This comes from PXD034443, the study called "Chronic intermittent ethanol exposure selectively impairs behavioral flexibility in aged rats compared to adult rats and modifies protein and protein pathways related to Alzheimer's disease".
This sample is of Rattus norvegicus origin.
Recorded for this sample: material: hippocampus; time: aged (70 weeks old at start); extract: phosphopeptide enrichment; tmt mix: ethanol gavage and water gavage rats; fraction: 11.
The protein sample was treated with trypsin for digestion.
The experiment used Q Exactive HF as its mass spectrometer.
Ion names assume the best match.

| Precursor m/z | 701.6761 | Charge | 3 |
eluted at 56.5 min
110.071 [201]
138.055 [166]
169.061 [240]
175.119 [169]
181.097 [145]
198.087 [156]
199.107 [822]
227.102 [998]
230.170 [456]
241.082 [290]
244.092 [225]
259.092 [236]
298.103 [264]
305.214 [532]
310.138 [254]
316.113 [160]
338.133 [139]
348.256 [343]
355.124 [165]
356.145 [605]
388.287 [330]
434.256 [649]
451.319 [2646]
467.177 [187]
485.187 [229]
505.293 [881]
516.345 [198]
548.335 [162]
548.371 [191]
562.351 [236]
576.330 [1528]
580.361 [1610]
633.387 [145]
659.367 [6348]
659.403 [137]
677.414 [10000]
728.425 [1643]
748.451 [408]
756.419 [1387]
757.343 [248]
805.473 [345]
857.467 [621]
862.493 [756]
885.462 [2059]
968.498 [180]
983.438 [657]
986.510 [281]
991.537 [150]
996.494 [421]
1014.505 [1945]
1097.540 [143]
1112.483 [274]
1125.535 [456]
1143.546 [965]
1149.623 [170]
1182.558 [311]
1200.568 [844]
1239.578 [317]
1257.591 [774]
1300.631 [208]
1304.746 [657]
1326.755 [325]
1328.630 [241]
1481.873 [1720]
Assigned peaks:
451.319 → y1
580.361 → y2
677.414 → y3
748.451 → y4
805.473 → y5
862.493 → y6
991.537 → y7
434.256 → b1
505.293 → b2
576.330 → b3
757.343 → b4
983.438 → b6
1112.483 → b7
562.351 → y2-H2O
659.403 → y3-H2O
659.367 → b4-H3PO4
756.419 → b5-H3PO4
885.462 → b6-H3PO4
1014.505 → b7-H3PO4
1143.546 → b8-H3PO4
1200.568 → b9-H3PO4
1257.591 → b10-H3PO4
1328.630 → b11-H3PO4
548.335 → a3
199.107 → internal PE-CO
227.102 → internal PE
241.082 → internal EE-H2O
244.092 → internal EGG
259.092 → internal EE
298.103 → internal EEG-H2O
316.113 → internal EEG
338.133 → internal PEE-H2O
356.145 → internal PEE
485.187 → internal PEEE
305.214 → whole tag
Potential peptides:
  [+304.2071]-EAAT[+79.9663]PEEEGGAPEK[+304.2071] (99%)
Modifications: a TMTpro tag on the N-terminus, phosphorylation on T4 and a TMTpro tag on K14
Calculated mass: 2102.0066 Da
Precursor mass error: -0.1 ppm
Share of listed intensity explained: 79%
Observed mass: 2102.006 Da
Order taken from the database: P5-E6